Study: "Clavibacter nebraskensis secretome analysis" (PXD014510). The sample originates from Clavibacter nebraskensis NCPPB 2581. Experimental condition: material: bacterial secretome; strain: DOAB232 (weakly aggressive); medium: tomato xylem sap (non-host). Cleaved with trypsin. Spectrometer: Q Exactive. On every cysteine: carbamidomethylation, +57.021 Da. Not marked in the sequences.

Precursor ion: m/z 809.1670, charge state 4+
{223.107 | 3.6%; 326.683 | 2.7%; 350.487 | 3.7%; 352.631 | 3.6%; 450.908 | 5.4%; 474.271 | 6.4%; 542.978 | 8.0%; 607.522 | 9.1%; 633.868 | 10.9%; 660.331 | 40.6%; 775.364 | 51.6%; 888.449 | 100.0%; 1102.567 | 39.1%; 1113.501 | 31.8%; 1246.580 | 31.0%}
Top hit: SYELSSLLVSNAPVQDTEVVTLIDGEEVAR
Confidence: low, 60%
Neutral mass: 3232.639 Da
Peak assignments: 474.271 = y4, 660.331 = y6, 775.364 = y7, 888.449 = y8, 223.107 = a2